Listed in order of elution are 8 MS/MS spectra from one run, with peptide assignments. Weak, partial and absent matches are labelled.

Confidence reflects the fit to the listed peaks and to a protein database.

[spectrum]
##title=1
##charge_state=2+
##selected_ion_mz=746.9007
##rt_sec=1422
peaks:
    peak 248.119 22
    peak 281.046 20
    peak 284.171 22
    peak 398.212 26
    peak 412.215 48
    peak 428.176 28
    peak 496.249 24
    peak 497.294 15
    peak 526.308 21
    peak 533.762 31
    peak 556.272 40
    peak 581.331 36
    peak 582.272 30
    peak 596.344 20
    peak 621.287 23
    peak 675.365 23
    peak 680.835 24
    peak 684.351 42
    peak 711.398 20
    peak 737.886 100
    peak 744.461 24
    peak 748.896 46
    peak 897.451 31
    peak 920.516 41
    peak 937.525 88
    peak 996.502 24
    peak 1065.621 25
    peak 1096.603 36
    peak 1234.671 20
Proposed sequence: SGPGEKPMIVVNHK
ID confidence: 90%
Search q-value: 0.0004; Specificity: one end was not made by the enzyme
Interpreted peaks:
precursor-H2O++ 737.886
y8 937.525
internal PGEK 412.215
b6 556.272
b9 897.451
b5 428.176
y3 398.212
y9 1065.621
b10 996.502
y2 284.171
y5 596.344
y11-NH3 1234.671

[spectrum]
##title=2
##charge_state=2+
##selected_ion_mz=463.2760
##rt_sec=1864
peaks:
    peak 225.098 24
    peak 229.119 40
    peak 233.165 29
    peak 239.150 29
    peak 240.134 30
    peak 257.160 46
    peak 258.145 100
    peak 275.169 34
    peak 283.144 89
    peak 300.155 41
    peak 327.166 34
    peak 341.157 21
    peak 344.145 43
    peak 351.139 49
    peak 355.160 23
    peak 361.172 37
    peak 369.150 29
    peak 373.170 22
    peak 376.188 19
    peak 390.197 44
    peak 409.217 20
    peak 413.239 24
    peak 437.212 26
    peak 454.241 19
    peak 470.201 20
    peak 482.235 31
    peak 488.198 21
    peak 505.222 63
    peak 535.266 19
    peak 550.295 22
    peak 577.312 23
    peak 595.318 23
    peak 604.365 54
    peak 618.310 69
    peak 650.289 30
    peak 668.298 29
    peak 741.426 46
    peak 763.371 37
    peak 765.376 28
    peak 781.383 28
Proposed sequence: AIHSGSLLK
ID confidence: 70%
Interpreted peaks:
y6 604.365
y7 741.426
b4 409.217
b6-H2O 535.266

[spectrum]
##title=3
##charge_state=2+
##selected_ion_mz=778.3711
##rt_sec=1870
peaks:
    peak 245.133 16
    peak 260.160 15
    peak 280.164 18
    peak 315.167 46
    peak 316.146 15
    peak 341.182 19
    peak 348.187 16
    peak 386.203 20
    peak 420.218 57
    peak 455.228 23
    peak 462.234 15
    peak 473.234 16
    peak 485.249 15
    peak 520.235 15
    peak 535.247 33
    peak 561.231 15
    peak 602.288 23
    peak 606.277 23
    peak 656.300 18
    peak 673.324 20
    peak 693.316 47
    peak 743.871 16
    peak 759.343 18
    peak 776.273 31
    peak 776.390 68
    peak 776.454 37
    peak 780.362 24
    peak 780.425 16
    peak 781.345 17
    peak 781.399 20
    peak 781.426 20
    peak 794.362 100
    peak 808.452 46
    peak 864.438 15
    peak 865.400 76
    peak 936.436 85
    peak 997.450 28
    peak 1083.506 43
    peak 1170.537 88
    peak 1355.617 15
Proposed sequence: SLNASFAATSAN[Deamidated]SASR
ID confidence: 99%
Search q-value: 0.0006
Interpreted peaks:
y8 794.362
y12 1170.537
y10 936.436
y9 865.400
y4 420.218
y7 693.316
b3 315.167
y11 1083.506
y5 535.247
b5-H2O 455.228
b6-H2O 602.288
b7-H2O 673.324
b4 386.203
b5 473.234
y14 1355.617

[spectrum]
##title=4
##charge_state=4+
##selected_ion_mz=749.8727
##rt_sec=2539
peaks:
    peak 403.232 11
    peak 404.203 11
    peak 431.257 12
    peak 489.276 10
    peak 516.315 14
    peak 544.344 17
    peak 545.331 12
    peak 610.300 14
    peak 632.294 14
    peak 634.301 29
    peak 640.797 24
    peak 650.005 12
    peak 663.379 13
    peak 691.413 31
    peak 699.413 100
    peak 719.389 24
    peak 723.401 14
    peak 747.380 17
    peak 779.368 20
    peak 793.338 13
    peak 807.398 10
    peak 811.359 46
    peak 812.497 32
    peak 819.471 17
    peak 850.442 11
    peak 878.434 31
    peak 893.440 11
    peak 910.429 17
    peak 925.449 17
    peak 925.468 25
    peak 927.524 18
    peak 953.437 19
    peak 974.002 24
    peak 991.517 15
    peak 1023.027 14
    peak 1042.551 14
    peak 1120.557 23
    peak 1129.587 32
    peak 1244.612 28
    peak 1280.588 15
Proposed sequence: none found

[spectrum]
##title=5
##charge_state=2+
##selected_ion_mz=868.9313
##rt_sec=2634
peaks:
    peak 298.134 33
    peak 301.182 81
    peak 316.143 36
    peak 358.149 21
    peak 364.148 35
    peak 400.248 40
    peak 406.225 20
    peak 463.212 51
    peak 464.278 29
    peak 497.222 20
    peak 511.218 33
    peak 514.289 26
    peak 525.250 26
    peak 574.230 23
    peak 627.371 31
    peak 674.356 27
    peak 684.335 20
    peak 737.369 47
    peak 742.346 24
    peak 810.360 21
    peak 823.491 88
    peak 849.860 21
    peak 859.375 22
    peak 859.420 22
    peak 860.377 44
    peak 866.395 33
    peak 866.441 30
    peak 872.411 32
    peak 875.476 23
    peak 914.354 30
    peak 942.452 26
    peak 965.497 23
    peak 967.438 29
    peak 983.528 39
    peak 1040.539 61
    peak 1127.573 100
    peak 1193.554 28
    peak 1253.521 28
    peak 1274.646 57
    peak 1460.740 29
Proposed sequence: VSEFFSGC[Carbamidomethyl]PVLNVPGK
ID confidence: 90%
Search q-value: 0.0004
Interpreted peaks:
y11 1127.573
y8 823.491
y3 301.182
y10 1040.539
y12 1274.646
b4 463.212
y4 400.248
y9 983.528
b3 316.143
internal SEF 364.148
b3-H2O 298.134
y6 627.371
b8 914.354
y5 514.289

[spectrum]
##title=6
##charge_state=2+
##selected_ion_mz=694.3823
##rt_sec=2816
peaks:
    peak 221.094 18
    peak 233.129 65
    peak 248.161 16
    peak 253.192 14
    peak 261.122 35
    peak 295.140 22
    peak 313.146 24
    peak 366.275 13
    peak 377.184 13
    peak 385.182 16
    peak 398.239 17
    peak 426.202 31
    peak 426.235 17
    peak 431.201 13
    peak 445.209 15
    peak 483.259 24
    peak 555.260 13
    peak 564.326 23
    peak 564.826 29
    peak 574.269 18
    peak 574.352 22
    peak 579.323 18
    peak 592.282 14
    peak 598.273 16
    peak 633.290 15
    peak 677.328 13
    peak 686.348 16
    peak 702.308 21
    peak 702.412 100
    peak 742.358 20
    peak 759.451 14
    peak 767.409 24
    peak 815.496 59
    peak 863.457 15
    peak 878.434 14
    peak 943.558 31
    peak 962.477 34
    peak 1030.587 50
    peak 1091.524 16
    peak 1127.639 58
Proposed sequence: [Delta:H(2)C(2)]-FSPSQIGANVLTK
ID confidence: 85%
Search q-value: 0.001
Interpreted peaks:
y7 702.412
a2 233.129
y8 815.496
y11 1127.639
y10 1030.587
b2 261.122
y9 943.558
y11++ isotope 564.826
internal PSQIG 483.259
y11++ 564.326
y5 574.352
internal PSQI 426.235
internal ANVL 398.239
b6 686.348
y2 248.161
b4 445.209
b5-H2O 555.260

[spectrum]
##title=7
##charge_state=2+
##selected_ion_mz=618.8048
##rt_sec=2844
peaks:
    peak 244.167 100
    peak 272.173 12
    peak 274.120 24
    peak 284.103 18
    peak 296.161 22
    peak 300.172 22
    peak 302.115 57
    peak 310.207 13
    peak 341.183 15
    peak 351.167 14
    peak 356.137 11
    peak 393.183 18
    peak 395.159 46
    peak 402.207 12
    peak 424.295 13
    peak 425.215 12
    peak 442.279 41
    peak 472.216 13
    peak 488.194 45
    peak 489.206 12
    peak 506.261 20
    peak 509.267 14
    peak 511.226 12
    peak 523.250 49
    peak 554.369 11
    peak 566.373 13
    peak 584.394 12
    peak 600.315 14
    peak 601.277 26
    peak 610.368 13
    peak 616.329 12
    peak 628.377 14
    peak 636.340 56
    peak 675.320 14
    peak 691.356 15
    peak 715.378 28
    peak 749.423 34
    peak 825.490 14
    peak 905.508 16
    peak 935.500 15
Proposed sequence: DWWLIKC[Trioxidation]PK
ID confidence: 90%
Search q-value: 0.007
Interpreted peaks:
y2 244.167
b2 302.115
y5 636.340
y4 523.250
y3 395.159
b3 488.194
y6 749.423
b4 601.277
a2 274.120
internal WL 300.172
internal LIKC[Trioxidation] 506.261
internal IKC[Trioxidation] 393.183
b2-H2O 284.103
y7 935.500
internal WL-CO 272.173

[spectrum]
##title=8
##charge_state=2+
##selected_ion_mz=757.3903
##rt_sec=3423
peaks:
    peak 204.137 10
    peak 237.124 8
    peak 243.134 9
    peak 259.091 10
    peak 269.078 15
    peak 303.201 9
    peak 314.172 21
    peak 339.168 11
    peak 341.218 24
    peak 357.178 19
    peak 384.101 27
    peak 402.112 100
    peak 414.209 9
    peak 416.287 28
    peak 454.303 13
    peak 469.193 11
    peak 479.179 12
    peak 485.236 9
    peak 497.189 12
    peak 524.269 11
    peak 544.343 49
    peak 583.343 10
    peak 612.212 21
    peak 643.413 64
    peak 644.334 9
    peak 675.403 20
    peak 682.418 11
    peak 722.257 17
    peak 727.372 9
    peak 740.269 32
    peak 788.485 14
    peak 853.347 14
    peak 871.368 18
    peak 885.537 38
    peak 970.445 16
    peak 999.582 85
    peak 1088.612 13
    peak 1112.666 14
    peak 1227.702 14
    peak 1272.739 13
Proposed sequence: [Acetyl]-EDDLNEIVQLVGK
ID confidence: 45%
Interpreted peaks:
b3 402.112
y9 999.582
y6 643.413
y5 544.343
y8 885.537
b6-H2O 740.269
y4 416.287
b3-H2O 384.101
internal IVQ 341.218
b5-NH3 612.212
internal LNE 357.178
b7 871.368
b8 970.445
b2-H2O 269.078
y10 1112.666
y11 1227.702
b7-H2O 853.347
internal IVQL 454.303
b4-H2O 497.189
internal LNE-H2O 339.168
y2 204.137
a2 259.091
y3 303.201
internal EI 243.134

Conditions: Organism: Arabidopsis thaliana. Conditions of this sample: extract: IgG bead affinity purification, in-gel tryptic digest. Enzyme used for proteolysis: trypsin. What were the spectra measured on? maXis.